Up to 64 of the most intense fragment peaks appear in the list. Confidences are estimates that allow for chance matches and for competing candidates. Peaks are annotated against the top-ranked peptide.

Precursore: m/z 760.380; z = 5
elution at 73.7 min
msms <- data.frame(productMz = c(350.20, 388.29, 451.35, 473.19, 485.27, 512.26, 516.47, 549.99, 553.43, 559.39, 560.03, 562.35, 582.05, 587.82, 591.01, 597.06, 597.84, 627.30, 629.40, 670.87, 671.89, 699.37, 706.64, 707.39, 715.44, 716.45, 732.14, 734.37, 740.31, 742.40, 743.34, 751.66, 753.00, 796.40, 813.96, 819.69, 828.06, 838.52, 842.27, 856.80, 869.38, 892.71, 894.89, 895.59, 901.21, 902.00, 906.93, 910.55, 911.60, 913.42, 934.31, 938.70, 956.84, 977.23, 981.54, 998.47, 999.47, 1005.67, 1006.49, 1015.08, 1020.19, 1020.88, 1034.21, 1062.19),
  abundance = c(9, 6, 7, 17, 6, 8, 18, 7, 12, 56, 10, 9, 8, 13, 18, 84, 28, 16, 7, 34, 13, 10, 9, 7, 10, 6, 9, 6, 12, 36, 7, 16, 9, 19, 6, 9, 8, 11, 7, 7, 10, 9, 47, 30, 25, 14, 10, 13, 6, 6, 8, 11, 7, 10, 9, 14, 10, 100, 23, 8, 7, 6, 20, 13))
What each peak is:
512.26 y4
627.30 y5
740.31 y6
869.38 y7
998.47 y8
828.06 y14++
892.71 y15++
956.84 y16++
1005.67 y17++
670.87 y17+++
1062.19 y18++
751.66 y19+++
938.70 y21+++
1015.08 y23+++
562.35 b3
699.37 b4
350.20 b4++
838.52 b10++
894.89 b11++
999.47 y8 isotope
Potential peptides: {"[+304.2071]-EAGHGTQK[+304.2071]EEIPEEELAEDVEEIDHAER": "99%"}
Calculated monoisotopic mass: 3796.8525 Da
Measured neutral mass: 3796.864 Da
Order not shown by the fragments: E1-G3, T6-Q7, K8-E9, E15-V20, H25-R28

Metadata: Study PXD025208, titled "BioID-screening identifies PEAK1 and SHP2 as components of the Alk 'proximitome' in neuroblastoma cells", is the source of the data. The biological material was derived from Homo sapiens. Recorded for this sample: strain: neuroblastoma cell line expressing inducible ALK-BirA*; material: cells; extract: streptavidin pull-down of biotinylated proteins. Digestion of the proteins employed trypsin. Spectra from Orbitrap Fusion Lumos, fragmentation method CID. Fragments were measured at unit resolution, so match them within 0.5 m/z.